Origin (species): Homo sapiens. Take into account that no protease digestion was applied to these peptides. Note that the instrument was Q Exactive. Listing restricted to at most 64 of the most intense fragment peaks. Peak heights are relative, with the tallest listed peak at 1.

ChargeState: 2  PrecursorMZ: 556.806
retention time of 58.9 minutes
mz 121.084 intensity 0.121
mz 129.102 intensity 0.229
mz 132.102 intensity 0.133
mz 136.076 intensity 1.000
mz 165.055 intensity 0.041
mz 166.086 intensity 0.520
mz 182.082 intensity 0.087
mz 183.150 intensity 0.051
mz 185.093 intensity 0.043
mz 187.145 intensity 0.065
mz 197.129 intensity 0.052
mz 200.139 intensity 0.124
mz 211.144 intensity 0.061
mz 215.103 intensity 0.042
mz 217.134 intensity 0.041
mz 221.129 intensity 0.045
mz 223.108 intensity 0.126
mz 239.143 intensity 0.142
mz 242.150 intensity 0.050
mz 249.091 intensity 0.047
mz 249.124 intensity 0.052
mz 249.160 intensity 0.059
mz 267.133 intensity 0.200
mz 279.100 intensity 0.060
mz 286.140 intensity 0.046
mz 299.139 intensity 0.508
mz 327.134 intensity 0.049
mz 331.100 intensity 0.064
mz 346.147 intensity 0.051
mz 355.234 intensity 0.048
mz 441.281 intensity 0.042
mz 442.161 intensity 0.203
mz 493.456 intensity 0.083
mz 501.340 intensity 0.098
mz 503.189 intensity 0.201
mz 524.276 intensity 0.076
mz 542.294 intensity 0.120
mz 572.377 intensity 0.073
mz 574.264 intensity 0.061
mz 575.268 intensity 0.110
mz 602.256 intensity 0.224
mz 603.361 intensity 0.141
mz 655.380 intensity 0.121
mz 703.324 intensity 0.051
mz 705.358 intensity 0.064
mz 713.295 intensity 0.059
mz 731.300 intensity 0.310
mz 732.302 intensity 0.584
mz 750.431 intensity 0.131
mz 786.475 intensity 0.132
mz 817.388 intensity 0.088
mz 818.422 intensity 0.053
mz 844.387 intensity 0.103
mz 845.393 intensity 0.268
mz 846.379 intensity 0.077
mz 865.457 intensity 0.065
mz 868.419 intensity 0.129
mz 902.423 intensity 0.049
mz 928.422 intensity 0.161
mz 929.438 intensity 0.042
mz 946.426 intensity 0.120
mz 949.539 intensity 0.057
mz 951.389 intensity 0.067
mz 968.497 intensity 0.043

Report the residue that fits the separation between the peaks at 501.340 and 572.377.
The step is 71.037; alanine (A) has residue mass 71.037 and matches it.

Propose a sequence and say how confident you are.
YYDVAKQLL
Confidence: confident, 99%

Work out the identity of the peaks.
immonium Y = 136.076 | a2 = 299.139 | b3 = 442.161 | y1 = 132.102 | y7 = 786.475 | b7 = 868.419 | y4 = 501.340 | y5 = 572.377 | y8 = 949.539 | b2 = 327.134 | y3-H2O = 355.234 | internal DVA = 286.140 | internal AKQL = 441.281

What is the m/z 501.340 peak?
The peak at m/z 501.340 is the ion y4, which here means the last 4 residues (KQLL), charge 1+.

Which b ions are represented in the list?
b2, b3 and b7.